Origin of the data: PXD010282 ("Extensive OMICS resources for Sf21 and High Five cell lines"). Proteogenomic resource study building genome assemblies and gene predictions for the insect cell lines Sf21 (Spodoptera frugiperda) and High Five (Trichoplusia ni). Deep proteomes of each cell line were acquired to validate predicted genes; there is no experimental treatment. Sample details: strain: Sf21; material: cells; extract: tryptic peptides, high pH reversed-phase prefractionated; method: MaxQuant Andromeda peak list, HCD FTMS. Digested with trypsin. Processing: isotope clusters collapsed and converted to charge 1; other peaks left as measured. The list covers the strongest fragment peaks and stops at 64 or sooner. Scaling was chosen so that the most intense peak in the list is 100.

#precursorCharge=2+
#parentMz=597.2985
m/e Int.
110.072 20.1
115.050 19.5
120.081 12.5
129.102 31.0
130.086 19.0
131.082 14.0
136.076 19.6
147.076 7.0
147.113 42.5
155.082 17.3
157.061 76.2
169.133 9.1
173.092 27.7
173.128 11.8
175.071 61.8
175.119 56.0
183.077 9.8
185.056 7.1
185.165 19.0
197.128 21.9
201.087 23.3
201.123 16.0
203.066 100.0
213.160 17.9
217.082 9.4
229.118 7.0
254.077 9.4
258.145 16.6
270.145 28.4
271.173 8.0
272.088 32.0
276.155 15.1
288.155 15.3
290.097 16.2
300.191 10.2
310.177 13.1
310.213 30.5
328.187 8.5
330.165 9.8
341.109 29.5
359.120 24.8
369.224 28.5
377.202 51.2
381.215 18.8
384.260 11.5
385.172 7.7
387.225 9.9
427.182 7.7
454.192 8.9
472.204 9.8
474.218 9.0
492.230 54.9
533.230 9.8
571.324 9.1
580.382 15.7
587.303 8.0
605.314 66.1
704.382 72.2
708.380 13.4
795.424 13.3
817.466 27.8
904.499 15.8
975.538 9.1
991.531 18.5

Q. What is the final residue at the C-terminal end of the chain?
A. Lysine (K).

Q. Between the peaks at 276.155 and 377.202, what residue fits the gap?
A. For a gap of 101.047, the match is threonine (T), with residue mass 101.048.

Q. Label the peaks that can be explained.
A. 147.113: y1 +K | 276.155: y2 +E | 377.202: y3 +T | 492.230: y4 +D | 605.314: y5 +I | 704.382: y6 +V | 817.466: y7 +L | 904.499: y8 +S | 991.531: y9 +S | 203.066: b2 +SD | 290.097: b3 +S | 129.102: y1-H2O | 130.086: y1-NH3 | 258.145: y2-H2O | 474.218: y4-H2O | 587.303: y5-H2O | 185.056: b2-H2O | 272.088: b3-H2O | 359.120: b4-H2O | 472.204: b5-H2O | 175.071: a2 | 173.128: int SL-CO | 185.165: int LV-CO | 201.123: int SL | 213.160: int LV | 217.082: int DT | 229.118: int ID | 270.145: int SSL-H2O | 288.155: int SSL | 300.191: int SLV | 328.187: int VID | 330.165: int IDT | 387.225: int SSLV

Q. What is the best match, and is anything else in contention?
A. SDSSLVIDTEK - confident, 99%

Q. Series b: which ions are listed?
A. b2 and b3.